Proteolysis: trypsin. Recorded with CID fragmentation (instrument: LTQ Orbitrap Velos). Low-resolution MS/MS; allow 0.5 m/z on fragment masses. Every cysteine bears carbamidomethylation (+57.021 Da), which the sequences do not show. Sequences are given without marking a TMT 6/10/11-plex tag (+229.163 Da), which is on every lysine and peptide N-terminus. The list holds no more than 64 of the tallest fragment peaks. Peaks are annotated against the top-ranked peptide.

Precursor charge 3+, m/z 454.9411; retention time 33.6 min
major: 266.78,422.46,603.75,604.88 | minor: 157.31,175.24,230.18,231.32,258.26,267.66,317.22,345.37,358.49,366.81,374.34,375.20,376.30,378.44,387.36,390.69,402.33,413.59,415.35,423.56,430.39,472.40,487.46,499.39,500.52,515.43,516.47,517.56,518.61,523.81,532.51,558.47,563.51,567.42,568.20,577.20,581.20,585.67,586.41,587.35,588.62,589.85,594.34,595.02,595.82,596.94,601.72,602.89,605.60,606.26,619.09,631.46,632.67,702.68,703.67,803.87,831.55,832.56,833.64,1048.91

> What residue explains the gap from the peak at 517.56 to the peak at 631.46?
The peaks are 113.90 apart, matching asparagine (N) with residue mass 114.04.

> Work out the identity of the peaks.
{"y_1 +R": 175.24, "y_2 +K": 532.51, "y_2^2": 266.78, "y_4^2 +AE": 366.81, "b_1 +S": 317.22, "b_2 +I": 430.39, "b_3 +S": 517.56, "b_4 +N": 631.46, "b_6 +AE": 831.55, "b_7^2 +K": 595.02, "b_3-H2O": 499.39, "b_3-H2O M+1": 500.52, "b_3 M+1": 518.61, "b_6 M+1": 832.56}

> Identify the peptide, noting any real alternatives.
1. SISNAEKR, 99%

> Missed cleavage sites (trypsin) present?
1 (after K7).

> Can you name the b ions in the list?
b1, b2, b3, b4, b6 and b7.

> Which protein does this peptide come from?
40S ribosomal protein S15a (PECAL_1P27530, A0A8J2SET8), residues 13 to 20.